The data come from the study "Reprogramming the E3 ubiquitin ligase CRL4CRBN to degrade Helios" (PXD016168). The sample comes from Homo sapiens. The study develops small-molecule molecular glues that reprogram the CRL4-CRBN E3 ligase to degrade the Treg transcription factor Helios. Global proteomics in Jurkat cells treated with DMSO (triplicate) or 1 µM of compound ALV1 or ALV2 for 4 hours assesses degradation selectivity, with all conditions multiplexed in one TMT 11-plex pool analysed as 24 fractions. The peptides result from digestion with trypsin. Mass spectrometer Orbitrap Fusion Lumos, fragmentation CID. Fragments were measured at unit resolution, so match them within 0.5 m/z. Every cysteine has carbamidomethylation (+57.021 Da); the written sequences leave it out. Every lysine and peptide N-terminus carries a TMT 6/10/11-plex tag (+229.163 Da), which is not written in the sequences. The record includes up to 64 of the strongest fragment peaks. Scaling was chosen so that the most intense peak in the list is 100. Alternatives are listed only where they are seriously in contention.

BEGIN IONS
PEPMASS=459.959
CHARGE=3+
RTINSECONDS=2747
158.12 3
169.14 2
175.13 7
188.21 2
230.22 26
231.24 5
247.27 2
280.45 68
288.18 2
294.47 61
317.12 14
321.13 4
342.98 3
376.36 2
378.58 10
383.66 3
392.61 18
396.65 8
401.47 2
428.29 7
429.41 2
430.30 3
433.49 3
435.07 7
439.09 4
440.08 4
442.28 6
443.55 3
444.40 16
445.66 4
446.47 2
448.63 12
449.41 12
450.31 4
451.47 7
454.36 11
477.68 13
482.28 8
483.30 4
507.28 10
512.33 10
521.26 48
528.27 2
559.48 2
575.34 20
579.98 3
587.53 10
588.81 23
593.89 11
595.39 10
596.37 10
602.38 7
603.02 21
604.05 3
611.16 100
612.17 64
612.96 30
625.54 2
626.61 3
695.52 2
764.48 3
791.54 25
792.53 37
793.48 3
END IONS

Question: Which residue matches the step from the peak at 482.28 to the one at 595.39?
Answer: With a residue mass of 113.08, leucine or isoleucine (L/I) matches the gap of 113.11.

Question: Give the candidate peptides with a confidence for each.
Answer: KPVLGSYR
Estimated probability: 99%
Also possible: -

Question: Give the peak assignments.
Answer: b1 2+ at 294.47, b6 2+ at 521.26, y7 at 791.54, b3 2+ at 392.61, b5 2+ at 477.68, prec-H2O 3+ at 454.36, b1 at 587.53, y5 at 595.39, y4 at 482.28, y1 at 175.13, y1-NH3 at 158.12